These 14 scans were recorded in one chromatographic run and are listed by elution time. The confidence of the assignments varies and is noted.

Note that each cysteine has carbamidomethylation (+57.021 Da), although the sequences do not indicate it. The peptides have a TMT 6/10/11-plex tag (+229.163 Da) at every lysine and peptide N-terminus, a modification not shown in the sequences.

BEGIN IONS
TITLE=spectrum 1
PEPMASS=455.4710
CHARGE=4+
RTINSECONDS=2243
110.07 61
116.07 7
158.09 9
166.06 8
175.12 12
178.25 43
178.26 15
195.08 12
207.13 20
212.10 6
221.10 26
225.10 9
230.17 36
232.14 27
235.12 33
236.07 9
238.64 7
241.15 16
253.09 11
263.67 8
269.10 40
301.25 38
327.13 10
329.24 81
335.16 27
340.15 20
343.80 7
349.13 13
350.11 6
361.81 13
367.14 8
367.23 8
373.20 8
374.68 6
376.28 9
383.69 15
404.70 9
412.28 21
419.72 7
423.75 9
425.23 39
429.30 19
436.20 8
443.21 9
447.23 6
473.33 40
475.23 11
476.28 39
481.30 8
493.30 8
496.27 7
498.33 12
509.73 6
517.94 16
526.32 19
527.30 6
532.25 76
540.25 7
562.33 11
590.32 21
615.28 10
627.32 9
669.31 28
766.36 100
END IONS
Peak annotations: 175.12 y1 +R | 232.14 y2 +G | 475.23 y5 +GGE | 532.25 y6 +G | 669.31 y7 +H | 335.16 y7++ | 766.36 y8 +P | 383.69 y8++ | 509.73 y10++ +DH | 340.15 y10+++ | 615.28 y12++ +PN | 329.24 b1 +V | 476.28 b2 +M[Oxidation] | 590.32 b3 +N | 158.09 y1-NH3 | 374.68 y8-H2O++ | 443.21 y9-H2O++ | 412.28 b2-CH4SO | 526.32 b3-CH4SO | 301.25 a1 | 562.33 a3 | 207.13 HP-CO internal | 212.10 NP internal | 225.10 DH-CO internal | 235.12 HP internal | 253.09 DH internal | 327.13 PND internal | 367.14 NDH internal | 110.07 imm. H | 230.17 cleaved tag
Peptide: VM[Oxidation]NPNDHPHGGGEGR - high, 99%
Theoretical neutral mass: 1817.8430 Da
Backbone bonds with an ion: 10 of 14
From protein: Large ribosomal subunit protein uL2 (rplB, B8G1W9)
Peptide ends: one end was not made by the enzyme

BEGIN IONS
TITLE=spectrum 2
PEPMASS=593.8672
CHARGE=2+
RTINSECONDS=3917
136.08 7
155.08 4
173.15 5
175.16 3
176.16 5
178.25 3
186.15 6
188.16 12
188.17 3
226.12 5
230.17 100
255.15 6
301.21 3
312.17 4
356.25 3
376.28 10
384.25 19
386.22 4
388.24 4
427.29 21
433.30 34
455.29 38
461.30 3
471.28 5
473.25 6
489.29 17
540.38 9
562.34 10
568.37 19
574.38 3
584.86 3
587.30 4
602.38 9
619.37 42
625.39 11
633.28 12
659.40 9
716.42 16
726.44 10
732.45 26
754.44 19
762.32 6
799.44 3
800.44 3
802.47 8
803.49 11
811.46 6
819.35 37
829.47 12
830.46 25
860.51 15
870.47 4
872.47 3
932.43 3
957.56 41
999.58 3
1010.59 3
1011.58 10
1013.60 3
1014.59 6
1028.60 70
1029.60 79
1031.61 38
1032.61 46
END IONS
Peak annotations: 376.28 y1 +K | 433.30 y2 +G | 562.34 y3 +E | 619.37 y4 +G | 732.45 y5 +L | 803.49 y6 +A | 860.51 y7 +G | 384.25 b2 +PG | 455.29 b3 +A | 568.37 b4 +L | 625.39 b5 +G | 754.44 b6 +E | 811.46 b7 +G | 356.25 a2 | 427.29 a3 | 540.38 a4 | 726.44 a6 | 584.86 prec-H2O++ | 230.17 cleaved tag
Peptide: PGALGEGK - high, 99%
Theoretical neutral mass: 1185.7123 Da
Backbone bonds with an ion: 7 of 7
From protein: DNA-directed RNA polymerase subunit beta' (rpoC, Q250N9)

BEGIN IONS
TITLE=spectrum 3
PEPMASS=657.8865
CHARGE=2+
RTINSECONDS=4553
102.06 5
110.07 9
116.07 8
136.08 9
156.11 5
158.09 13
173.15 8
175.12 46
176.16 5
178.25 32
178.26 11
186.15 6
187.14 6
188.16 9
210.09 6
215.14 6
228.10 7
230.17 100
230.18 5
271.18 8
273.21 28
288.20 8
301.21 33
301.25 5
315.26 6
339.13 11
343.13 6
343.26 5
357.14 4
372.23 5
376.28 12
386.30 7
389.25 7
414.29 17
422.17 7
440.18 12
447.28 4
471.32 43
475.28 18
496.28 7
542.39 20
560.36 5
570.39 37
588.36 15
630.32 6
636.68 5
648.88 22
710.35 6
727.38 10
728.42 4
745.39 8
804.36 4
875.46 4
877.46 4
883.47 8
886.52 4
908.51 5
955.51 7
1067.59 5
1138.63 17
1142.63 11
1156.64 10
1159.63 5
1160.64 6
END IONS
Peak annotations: 175.12 y1 +R | 288.20 y2 +L | 389.25 y3 +T | 745.39 y6 +P[Oxidation]NE | 301.21 b1 +A | 414.29 b2 +L | 471.32 b3 +G | 570.39 b4 +V | 158.09 y1-NH3 | 271.18 y2-NH3 | 372.23 y3-NH3 | 727.38 y6-H2O | 883.47 y8-H2O | 908.51 b7-H2O | 273.21 a1 | 386.30 a2 | 542.39 a4 | 648.88 prec-H2O++ | 339.13 P[Oxidation]NE-H2O internal | 357.14 P[Oxidation]NE internal | 102.06 imm. E | 230.17 cleaved tag
Peptide: ALGVP[Oxidation]NETLR - medium, 70%

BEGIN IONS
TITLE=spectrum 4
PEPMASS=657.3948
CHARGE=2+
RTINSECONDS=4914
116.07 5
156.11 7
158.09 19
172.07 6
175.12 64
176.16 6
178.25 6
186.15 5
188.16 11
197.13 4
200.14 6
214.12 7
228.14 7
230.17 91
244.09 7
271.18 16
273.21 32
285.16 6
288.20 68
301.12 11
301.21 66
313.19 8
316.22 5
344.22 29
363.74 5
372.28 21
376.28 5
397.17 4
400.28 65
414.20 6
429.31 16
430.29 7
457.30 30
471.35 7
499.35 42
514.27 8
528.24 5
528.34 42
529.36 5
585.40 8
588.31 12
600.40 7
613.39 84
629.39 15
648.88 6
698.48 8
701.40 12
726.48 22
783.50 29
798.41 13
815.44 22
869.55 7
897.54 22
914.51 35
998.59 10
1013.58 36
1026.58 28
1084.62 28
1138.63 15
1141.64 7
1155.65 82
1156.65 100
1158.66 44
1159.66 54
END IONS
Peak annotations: 175.12 y1 +R | 288.20 y2 +L | 588.31 y5 +GNE | 701.40 y6 +L | 815.44 y7 +N | 914.51 y8 +V | 1013.58 y9 +V | 301.21 b1 +A | 400.28 b2 +V | 499.35 b3 +V | 613.39 b4 +N | 726.48 b5 +L | 783.50 b6 +G | 897.54 b7 +N | 1026.58 b8 +E | 158.09 y1-NH3 | 271.18 y2-NH3 | 514.27 y4-NH3 | 798.41 y7-NH3 | 273.21 a1 | 372.28 a2 | 471.35 a3 | 585.40 a4 | 698.48 a5 | 869.55 a7 | 998.59 a8 | 648.88 prec-NH3++ | 172.07 GN internal | 200.14 NL-CO internal | 214.12 VN internal | 228.14 NL internal | 244.09 NE internal | 285.16 NLG internal | 301.12 GNE internal | 313.19 VVN internal | 414.20 LGNE internal | 230.17 cleaved tag
Peptide: AVVNLGNELR - high, 99%
Theoretical neutral mass: 1312.7666 Da
Backbone bonds with an ion: 9 of 9
From protein: Endonuclease MutS2 (mutS2, B8G0M9)
Peptide ends: one end was not made by the enzyme

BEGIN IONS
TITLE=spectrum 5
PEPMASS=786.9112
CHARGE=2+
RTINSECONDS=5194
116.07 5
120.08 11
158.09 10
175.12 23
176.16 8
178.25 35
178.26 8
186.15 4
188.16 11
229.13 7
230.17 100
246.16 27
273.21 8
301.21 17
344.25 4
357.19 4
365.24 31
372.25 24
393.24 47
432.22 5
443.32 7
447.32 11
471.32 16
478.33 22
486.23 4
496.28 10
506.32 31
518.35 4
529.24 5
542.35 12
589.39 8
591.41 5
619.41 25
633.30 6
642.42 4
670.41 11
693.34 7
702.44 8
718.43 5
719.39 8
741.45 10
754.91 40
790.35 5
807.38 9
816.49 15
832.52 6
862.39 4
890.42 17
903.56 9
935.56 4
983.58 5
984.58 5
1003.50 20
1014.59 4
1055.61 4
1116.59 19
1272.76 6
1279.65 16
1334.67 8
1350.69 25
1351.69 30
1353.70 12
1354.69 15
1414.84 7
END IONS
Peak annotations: 175.12 y1 +R | 246.16 y2 +A | 432.22 y4 +GE | 693.34 y6 +FN | 807.38 y7 +N | 393.24 b1 +Y | 506.32 b2 +I | 619.41 b3 +L | 158.09 y1-NH3 | 229.13 y2-NH3 | 357.19 y3-H2O | 529.24 y5-NH3 | 790.35 y7-NH3 | 890.42 y8-CH4SO | 1003.50 y9-CH4SO | 1116.59 y10-CH4SO | 702.44 b4-CH4SO | 816.49 b5-CH4SO | 365.24 a1 | 478.33 a2 | 591.41 a3 | 754.91 prec-CH4SO++ | 120.08 imm. F | 230.17 cleaved tag
Peptide: YILM[Oxidation]NFNGEAR - high, 99%
Theoretical neutral mass: 1571.7969 Da
Backbone bonds with an ion: 8 of 10
From protein: Small ribosomal subunit protein bS6 (rpsF, B8G0J4)
Peptide ends: one end was not made by the enzyme

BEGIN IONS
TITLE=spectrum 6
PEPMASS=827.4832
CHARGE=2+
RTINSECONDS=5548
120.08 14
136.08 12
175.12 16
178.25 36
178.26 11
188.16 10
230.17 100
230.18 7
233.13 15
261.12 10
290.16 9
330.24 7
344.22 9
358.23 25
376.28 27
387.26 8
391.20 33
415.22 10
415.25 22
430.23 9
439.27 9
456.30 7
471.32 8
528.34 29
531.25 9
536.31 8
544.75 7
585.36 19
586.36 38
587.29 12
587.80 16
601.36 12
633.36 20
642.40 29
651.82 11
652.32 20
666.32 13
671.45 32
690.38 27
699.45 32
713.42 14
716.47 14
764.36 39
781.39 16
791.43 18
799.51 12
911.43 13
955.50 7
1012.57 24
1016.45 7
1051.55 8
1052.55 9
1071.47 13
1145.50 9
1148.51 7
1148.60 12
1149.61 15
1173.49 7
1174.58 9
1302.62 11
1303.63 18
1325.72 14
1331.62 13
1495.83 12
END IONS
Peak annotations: 175.12 y1 +R | 456.30 y4 +PAL | 642.40 y6 +VS | 1325.72 y14 | 713.42 b6 | 1012.57 b9 +LAD | 439.27 y4-NH3 | 230.17 cleaved tag
Peptide: VGGGVNLADVSPALR - fairly high, 85%
Theoretical neutral mass: 1652.9413 Da
Backbone bonds with an ion: 5 of 14
From protein: Acetolactate synthase (Dhaf_3617, B8FQU7)
Peptide ends: one end was not made by the enzyme

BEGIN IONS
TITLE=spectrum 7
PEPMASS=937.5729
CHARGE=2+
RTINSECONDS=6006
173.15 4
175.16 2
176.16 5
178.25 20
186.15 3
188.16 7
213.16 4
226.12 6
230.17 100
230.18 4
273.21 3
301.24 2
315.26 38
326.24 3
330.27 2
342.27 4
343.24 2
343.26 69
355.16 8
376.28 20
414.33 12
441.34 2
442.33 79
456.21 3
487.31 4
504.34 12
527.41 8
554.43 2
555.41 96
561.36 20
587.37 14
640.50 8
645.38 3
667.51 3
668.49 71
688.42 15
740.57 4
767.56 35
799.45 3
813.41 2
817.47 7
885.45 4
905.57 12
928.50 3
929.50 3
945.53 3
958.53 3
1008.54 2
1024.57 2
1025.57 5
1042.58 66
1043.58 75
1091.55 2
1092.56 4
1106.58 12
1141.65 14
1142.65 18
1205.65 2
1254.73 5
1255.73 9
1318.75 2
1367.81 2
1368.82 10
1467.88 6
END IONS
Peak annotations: 376.28 y1 +K | 504.34 y2 +Q | 1106.58 y7 | 1205.65 y8 +V | 343.26 b1 +I | 442.33 b2 +V | 555.41 b3 +L | 668.49 b4 +I | 767.56 b5 +V | 487.31 y2-NH3 | 587.37 y3-CH4SO | 688.42 y4-CH4SO | 817.47 y5-CH4SO | 945.53 y6-CH4SO | 1042.58 y7-CH4SO | 1141.65 y8-CH4SO | 1254.73 y9-CH4SO | 315.26 a1 | 414.33 a2 | 527.41 a3 | 640.50 a4 | 213.16 VL internal | 226.12 PQ internal | 326.24 VLI internal | 355.16 PQE internal | 456.21 PQET internal | 230.17 cleaved tag | 1043.58 y7-CH4SO iso1 | 1142.65 y8-CH4SO iso1 | 1255.73 y9-CH4SO iso1
Peptide: IVLIVPQETM[Oxidation]QK with an M+1 precursor - fairly high, 95%
Theoretical neutral mass: 1872.1160 Da
Backbone bonds with an ion: 7 of 11
From protein: Transcriptional regulator, PadR-like family (Dhaf_0838, B8FX15)

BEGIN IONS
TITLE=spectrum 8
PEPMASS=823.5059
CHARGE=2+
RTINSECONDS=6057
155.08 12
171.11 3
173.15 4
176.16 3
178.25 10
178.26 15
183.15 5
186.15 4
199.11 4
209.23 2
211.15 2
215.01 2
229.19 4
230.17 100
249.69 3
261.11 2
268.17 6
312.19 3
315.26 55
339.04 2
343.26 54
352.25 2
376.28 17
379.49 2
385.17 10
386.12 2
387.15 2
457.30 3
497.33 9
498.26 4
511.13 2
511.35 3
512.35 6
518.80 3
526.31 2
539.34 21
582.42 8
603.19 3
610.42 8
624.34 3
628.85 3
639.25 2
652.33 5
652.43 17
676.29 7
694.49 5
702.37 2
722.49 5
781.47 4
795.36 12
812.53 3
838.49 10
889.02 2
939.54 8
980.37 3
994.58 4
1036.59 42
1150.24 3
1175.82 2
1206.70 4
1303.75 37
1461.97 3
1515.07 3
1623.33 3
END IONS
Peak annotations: 376.28 y1 +K | 539.34 y2 +Y | 652.43 y3 +I | 781.47 y4 +E | 838.49 y5 +G | 939.54 y6 +T | 1036.59 y7 +P | 518.80 y7++ | 1206.70 y9 +GL | 1303.75 y10 +P | 343.26 b1 +I | 497.33 b3 +PG | 610.42 b4 +L | 994.58 b8 | 315.26 a1 | 582.42 a4 | 155.08 PG internal | 171.11 GL internal | 183.15 LP-CO internal | 199.11 PT internal | 211.15 LP internal | 268.17 PGL internal | 312.19 LPT internal | 385.17 PTGE internal | 498.26 PTGEI internal | 230.17 cleaved tag
Peptide: IPGLPTGEIYK - high, 99%
Theoretical neutral mass: 1644.9856 Da
Backbone bonds with an ion: 10 of 10
From protein: 1,4-alpha-glucan branching enzyme GlgB (glgB, Q24VW3)
Peptide ends: one end was not made by the enzyme

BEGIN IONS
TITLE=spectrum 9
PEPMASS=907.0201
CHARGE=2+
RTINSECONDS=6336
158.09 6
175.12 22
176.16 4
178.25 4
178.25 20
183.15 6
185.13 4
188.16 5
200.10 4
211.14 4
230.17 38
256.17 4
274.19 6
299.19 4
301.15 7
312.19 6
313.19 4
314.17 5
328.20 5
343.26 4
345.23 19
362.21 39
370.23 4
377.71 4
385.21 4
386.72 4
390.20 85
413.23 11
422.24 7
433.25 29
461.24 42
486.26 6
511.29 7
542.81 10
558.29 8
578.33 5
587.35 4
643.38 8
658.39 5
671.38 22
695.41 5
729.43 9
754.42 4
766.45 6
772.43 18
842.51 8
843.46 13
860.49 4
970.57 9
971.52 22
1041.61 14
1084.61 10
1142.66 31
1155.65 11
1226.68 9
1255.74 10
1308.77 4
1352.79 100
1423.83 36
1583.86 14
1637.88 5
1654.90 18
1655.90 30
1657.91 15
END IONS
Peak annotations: 175.12 y1 +R | 274.19 y2 +V | 345.23 y3 +A | 587.35 y5 +LE | 658.39 y6 +A | 729.43 y7 +A | 842.51 y8 +L | 970.57 y9 +Q | 1041.61 y10 +A | 1142.66 y11 +T | 1255.74 y12 +I | 1352.79 y13 +P | 1423.83 y14 +A | 390.20 b1 +C | 461.24 b2 +A | 558.29 b3 +P | 671.38 b4 +I | 772.43 b5 +T | 843.46 b6 +A | 971.52 b7 +Q | 1084.61 b8 +L | 1155.65 b9 +A | 1226.68 b10 +A | 158.09 y1-NH3 | 328.20 y3-NH3 | 754.42 b5-H2O | 362.21 a1 | 433.25 a2 | 643.38 a4 | 183.15 PI-CO internal | 185.13 LA internal | 200.10 AQ internal | 211.14 PI internal | 256.17 LAA internal | 301.15 TAQ internal | 312.19 PIT internal | 313.19 AQL internal | 314.17 ALE internal | 385.21 AALE internal | 511.29 PITAQ internal | 230.17 cleaved tag
Peptide: CAPITAQLAALEAVR - high, 99%
Theoretical neutral mass: 1812.0130 Da
Backbone bonds with an ion: 13 of 14
From protein: Aminotransferase (Dhaf_2403, B8FTJ7)
Peptide ends: one end was not made by the enzyme

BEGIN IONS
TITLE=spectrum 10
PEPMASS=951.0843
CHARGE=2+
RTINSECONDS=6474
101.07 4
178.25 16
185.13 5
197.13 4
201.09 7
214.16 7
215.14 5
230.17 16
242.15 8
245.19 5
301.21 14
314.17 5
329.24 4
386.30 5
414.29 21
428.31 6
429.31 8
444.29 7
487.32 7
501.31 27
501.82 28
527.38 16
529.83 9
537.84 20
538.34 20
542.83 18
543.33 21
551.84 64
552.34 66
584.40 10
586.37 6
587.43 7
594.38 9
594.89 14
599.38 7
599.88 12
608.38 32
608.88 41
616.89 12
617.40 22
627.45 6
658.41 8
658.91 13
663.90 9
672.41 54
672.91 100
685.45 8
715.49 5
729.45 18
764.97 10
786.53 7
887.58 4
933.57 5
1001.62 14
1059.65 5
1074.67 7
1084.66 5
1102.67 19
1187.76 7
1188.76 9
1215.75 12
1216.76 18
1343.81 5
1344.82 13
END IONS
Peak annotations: 245.19 y2 +LL | 587.43 b1 +K | 715.49 b3 +GA | 786.53 b4 +A | 887.58 b5 +T | 1001.62 b6 +N | 1102.67 b7 +T | 551.84 b7++ | 1215.75 b8 +I | 608.38 b8++ | 1343.81 b9 +Q | 672.41 b9++ | 1084.66 b7-H2O | 542.83 b7-H2O++ | 599.38 b8-H2O++ | 663.90 b9-NH3++ | 1074.67 a7 | 1187.76 a8 | 314.17 IAE internal | 101.07 imm. Q | 230.17 cleaved tag | 543.33 b7-H2O++ iso1 | 552.34 b7++ iso1 | 608.88 b8++ iso1 | 1188.76 a8 iso1 | 1216.76 b8 iso1
Peptide: KGAATNTIQIAELL - high, 99%
Theoretical neutral mass: 1900.1399 Da
Backbone bonds with an ion: 9 of 13
From protein: Aspartate-semialdehyde dehydrogenase (asd, B8FQZ0)
Peptide ends: one end was not made by the enzyme

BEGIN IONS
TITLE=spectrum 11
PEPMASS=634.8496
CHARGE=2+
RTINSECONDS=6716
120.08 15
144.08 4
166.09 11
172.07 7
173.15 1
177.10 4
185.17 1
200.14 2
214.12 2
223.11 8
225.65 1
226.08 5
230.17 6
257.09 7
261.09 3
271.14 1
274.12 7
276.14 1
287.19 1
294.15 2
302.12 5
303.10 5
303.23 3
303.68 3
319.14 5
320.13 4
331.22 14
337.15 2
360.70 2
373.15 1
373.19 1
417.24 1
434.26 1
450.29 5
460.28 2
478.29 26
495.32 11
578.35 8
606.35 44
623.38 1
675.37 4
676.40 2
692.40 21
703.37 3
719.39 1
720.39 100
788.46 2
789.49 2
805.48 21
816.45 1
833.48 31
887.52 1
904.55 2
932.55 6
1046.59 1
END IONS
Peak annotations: 166.09 y1 +F | 223.11 y2 +G | 337.15 y3 +N | 331.22 b1 +T | 478.29 b2 +F | 606.35 b3 +Q | 720.39 b4 +N | 833.48 b5 +L | 932.55 b6 +V | 1046.59 b7 +N | 319.14 y3-H2O | 320.13 y3-NH3 | 460.28 b2-H2O | 703.37 b4-NH3 | 816.45 b5-NH3 | 303.23 a1 | 450.29 a2 | 578.35 a3 | 692.40 a4 | 805.48 a5 | 904.55 a6 | 144.08 NG-CO internal | 172.07 NG internal | 214.12 VN internal | 271.14 VNG internal | 276.14 FQ internal | 120.08 imm. F | 230.17 cleaved tag
Peptide: TFQNLVNGF - high, 99%
Theoretical neutral mass: 1267.6764 Da
Backbone bonds with an ion: 8 of 8
From protein: Rubrerythrin (Dhaf_0382, B8G1S6)
Peptide ends: one end was not made by the enzyme

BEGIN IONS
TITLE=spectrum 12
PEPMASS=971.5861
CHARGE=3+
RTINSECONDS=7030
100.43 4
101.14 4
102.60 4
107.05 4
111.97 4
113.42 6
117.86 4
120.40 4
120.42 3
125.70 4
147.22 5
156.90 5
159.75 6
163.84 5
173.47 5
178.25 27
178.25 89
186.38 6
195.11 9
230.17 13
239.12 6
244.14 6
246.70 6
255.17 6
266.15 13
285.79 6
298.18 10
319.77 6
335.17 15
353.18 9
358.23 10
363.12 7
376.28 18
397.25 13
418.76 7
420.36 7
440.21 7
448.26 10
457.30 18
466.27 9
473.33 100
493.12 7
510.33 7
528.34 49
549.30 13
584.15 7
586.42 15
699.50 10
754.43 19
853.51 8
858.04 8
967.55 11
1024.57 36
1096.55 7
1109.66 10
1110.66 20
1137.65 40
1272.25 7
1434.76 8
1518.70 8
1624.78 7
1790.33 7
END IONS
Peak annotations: 376.28 y1 +K | 473.33 y2 +P | 586.42 y3 +I | 699.50 y4 +I | 358.23 b2 +GA | 457.30 b3 +V | 528.34 b4 +A | 754.43 b6 +PE | 853.51 b7 +V | 967.55 b8 +N | 1024.57 b9 +G | 1137.65 b10 +L | 510.33 b4-H2O | 1109.66 a10 | 195.11 PP internal | 266.15 PPA internal | 298.18 PSL internal | 353.18 PPAS internal | 397.25 PSLV internal | 466.27 PPASI internal | 230.17 cleaved tag
Peptide: GAVAPEVNGLPPASITNPSLVIIPK - high, 99%
Theoretical neutral mass: 2911.7152 Da
Backbone bonds with an ion: 12 of 24
From protein: 4Fe-4S ferredoxin iron-sulfur binding domain protein (Dhaf_3360, B8G2M8)
Peptide ends: one end was not made by the enzyme

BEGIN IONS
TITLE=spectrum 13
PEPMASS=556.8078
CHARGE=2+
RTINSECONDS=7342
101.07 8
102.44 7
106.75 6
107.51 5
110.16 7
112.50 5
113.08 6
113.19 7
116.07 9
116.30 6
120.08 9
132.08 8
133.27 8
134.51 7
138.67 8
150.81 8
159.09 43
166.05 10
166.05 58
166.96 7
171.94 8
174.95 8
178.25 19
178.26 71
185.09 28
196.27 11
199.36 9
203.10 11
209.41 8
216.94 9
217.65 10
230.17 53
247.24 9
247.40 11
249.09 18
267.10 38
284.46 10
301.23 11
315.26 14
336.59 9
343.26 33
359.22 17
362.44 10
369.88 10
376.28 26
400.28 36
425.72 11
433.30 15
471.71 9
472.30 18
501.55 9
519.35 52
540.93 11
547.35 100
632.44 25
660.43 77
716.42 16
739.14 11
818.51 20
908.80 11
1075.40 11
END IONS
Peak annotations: 166.05 y1 +M[Oxidation] | 267.10 y2 +T | 343.26 b1 +I | 400.28 b2 +G | 547.35 b3 +F | 660.43 b4 +L | 203.10 y2-CH4SO | 249.09 y2-H2O | 315.26 a1 | 519.35 a3 | 632.44 a4 | 120.08 imm. F | 159.09 imm. W | 230.17 cleaved tag
Peptide: IGFLWTM[Oxidation] - high, 99%
Theoretical neutral mass: 1111.5939 Da
Backbone bonds with an ion: 6 of 6
From protein: Molybdopterin oxidoreductase (Dhaf_3471, B8FQ28)
Peptide ends: one end was not made by the enzyme

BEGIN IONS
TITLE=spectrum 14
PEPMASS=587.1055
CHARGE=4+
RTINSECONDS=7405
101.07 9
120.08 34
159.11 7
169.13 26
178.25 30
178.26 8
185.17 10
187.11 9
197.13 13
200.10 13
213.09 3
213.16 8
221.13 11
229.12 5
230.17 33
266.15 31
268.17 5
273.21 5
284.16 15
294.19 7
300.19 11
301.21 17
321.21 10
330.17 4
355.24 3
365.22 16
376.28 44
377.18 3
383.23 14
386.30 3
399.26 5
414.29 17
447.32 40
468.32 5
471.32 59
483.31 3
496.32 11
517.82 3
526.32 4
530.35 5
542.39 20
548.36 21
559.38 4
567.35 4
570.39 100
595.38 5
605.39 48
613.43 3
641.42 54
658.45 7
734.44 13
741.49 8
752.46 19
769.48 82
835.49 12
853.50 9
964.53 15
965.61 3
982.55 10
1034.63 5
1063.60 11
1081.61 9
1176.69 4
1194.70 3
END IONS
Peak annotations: 376.28 y1 +K | 447.32 y2 +A | 548.36 y3 +T | 605.39 y4 +G | 752.46 y5 +F | 853.50 y6 +T | 982.55 y7 +E | 1081.61 y8 +V | 1194.70 y9 +L | 301.21 b1 +A | 414.29 b2 +I | 471.32 b3 +G | 570.39 b4 +V | 641.42 b5 +A | 769.48 b6 +Q | 965.61 b8 +PV | 530.35 y3-H2O | 294.19 y4-H2O++ | 734.44 y5-H2O | 835.49 y6-H2O | 964.53 y7-H2O | 1063.60 y8-H2O | 1176.69 y9-H2O | 1034.63 b9-H2O | 273.21 a1 | 386.30 a2 | 542.39 a4 | 613.43 a5 | 741.49 a6 | 159.11 VS-CO internal | 169.13 PV-CO internal | 185.17 VL-CO internal | 187.11 VS internal | 197.13 PV internal | 200.10 AQ internal | 213.16 VL internal | 229.12 VE internal | 266.15 PVS-H2O internal | 284.16 PVS internal | 300.19 SVL internal | 330.17 VET internal | 377.18 FGTA internal | 383.23 PVSV internal | 399.26 VSVL internal | 496.32 PVSVL internal | 595.38 PVSVLV internal | 101.07 imm. Q | 120.08 imm. F | 230.17 cleaved tag
Peptide: AIGVAQPVSVLVETFGTAK - high, 99%
Theoretical neutral mass: 2344.3772 Da
Backbone bonds with an ion: 16 of 18
From protein: S-adenosylmethionine synthase (metK, B8FSB9)
Peptide ends: one end was not made by the enzyme

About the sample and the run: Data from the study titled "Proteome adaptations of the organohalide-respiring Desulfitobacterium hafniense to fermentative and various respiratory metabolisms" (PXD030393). Organism of origin: Desulfitobacterium hafniense DCB-2. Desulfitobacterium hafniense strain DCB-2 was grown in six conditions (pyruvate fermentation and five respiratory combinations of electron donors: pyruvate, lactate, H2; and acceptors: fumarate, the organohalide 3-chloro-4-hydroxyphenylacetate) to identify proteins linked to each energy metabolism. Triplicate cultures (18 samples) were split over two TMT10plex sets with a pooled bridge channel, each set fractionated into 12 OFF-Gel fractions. Conditions of this sample: strain: DCB-2; material: cells; extract: OFF-Gel peptide fraction; fraction: 07. Protein cleavage by trypsin. The peptide ions were fragmented by HCD; the mass spectrometer was Orbitrap Fusion Lumos.